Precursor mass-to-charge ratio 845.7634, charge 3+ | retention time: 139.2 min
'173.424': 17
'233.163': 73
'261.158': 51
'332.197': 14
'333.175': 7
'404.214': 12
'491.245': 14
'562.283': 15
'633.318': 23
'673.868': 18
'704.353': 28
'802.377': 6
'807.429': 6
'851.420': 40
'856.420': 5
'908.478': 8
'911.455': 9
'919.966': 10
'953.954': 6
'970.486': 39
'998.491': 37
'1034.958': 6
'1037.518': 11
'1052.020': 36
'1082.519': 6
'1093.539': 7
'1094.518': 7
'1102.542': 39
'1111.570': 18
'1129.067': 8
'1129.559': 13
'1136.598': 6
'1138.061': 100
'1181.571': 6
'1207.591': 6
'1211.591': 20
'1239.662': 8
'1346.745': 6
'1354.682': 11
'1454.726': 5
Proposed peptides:
1. IFATYTQEQVDKIFFAAASAADK	99%
Modifications: none | Precursor mass error: -0.4 ppm | Matched intensity: 85% | Observed mass: 2534.268 Da | Residues whose order the peaks leave open: Q7-Q9, A21-K23
Ions assigned: {"a2": 233.163, "b2": 261.158, "b3": 332.197, "y3": 333.175, "y4": 404.214, "y5": 491.245, "y6": 562.283, "y7": 633.318, "y8": 704.353, "y9": 851.420, "y17-NH3 2+": 911.455, "y17 2+": 919.966, "y18 2+": 970.486, "y10": 998.491, "y19 2+": 1052.020, "b9": 1082.519, "b20-NH3 2+": 1093.539, "y20 2+": 1102.542, "y11": 1111.570, "b21-NH3 2+": 1129.067, "y21-NH3 2+": 1129.559, "y21 2+": 1138.061, "b10": 1181.571, "y22 2+": 1211.591, "y12": 1239.662, "y13": 1354.682}

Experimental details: Cleavage enzyme: trypsin. Instrument used: Orbitrap Fusion.